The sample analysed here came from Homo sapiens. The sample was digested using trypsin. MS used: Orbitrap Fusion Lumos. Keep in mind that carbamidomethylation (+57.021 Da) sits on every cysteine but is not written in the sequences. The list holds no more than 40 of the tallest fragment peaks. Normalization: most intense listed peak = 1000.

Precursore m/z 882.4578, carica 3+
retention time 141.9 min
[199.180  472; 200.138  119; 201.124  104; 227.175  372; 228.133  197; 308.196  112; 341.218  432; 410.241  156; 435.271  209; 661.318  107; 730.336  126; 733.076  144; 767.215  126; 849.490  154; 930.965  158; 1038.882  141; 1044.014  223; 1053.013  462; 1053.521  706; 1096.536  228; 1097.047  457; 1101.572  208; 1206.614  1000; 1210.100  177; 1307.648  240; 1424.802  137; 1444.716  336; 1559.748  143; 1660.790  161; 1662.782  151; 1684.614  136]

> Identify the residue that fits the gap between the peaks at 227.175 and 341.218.
The separation is 114.043, consistent with asparagine (N) at residue mass 114.043.

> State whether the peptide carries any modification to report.
No, nothing to report.

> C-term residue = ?
Arginine (R).

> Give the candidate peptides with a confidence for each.
ILNLSPFTVTDHTPMETVVDIFR (99%)

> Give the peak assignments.
199.180 -> a2; 200.138 -> internal LN-CO; 201.124 -> internal LS; 227.175 -> b2; 228.133 -> internal LN; 341.218 -> b3; 435.271 -> y3; 661.318 -> internal PFTVTD; 849.490 -> y7; 930.965 -> y16^2; 1044.014 -> y18-H2O^2; 1053.013 -> y18^2; 1053.521 -> y18^2+i; 1096.536 -> y19^2; 1097.047 -> b20-H2O^2; 1206.614 -> y10; 1210.100 -> y21^2; 1307.648 -> y11; 1444.716 -> y12; 1559.748 -> y13; 1660.790 -> y14

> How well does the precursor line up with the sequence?
The m/z calculates to 882.4596, so the error is -2.1 ppm.

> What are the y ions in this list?
y3, y7, y10, y11, y12, y13, y14, y16, y18, y19 and y21.

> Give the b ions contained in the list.
b2 and b3.

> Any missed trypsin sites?
No.